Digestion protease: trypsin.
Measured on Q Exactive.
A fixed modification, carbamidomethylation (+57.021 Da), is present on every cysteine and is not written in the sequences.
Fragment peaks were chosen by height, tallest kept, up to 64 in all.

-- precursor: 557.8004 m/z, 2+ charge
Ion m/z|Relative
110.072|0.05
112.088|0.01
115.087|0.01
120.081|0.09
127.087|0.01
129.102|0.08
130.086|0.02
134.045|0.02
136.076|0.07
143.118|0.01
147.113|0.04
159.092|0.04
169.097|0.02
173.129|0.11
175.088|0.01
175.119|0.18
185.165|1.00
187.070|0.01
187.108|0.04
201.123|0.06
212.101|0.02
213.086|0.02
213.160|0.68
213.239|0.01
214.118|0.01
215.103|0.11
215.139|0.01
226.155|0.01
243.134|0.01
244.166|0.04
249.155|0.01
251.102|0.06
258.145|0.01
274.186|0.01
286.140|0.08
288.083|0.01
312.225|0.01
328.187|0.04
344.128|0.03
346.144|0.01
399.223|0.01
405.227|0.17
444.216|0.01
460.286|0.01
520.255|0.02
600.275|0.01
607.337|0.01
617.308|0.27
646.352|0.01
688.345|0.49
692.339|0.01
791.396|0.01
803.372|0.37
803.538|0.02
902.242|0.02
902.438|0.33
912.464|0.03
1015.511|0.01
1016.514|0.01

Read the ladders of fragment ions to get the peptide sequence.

Charge 2+ and m/z 557.8004 put the neutral mass of the precursor at 1113.586 Da.

From the C-terminus, the y series, with water plus one proton (19.018) as its origin:
y1 175.119: +156.101 = R
y2 274.186: +99.067 = V
y3 405.227: +131.041 = M
y4 520.255: +115.028 = D
y5 617.308: +97.053 = P
y6 688.345: +71.037 = A
y7 803.372: +115.027 = D
y8 902.438: +99.066 = V
From the end of the y ladder to the whole peptide (MH+): 212.16 = perhaps L/I + V (order unknown)

The b ladder begins at 1.007 (a proton) and is read from the N-terminus:
b2 213.160: +212.153 = perhaps L/I + V (order unknown)
b3 312.225: +99.065 = V

Together the steps give {212.153}VDAPDMVR, with each open stretch written as its mass.

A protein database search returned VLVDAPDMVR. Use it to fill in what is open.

212.153 Da is VL, whose residues add up to 212.152.
The whole peptide comes to 1113.585 Da, against 1113.586 measured.

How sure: secure, 99%
Peak identities: 112.088 -> imm. R-NH3, 169.097 -> int. AP, 175.119 -> y1, 185.165 -> a2, 187.070 -> int. DA, 187.108 -> int. VD-CO, 213.086 -> int. PD, 213.160 -> b2, 215.103 -> int. VD, 274.186 -> y2, 286.140 -> int. VDA, 312.225 -> b3, 328.187 -> int. LVD, 344.128 -> int. PDM, 346.144 -> int. DMV, 399.223 -> int. LVDA, 405.227 -> y3, 520.255 -> y4, 600.275 -> y5-NH3, 617.308 -> y5, 688.345 -> y6, 803.372 -> y7, 902.438 -> y8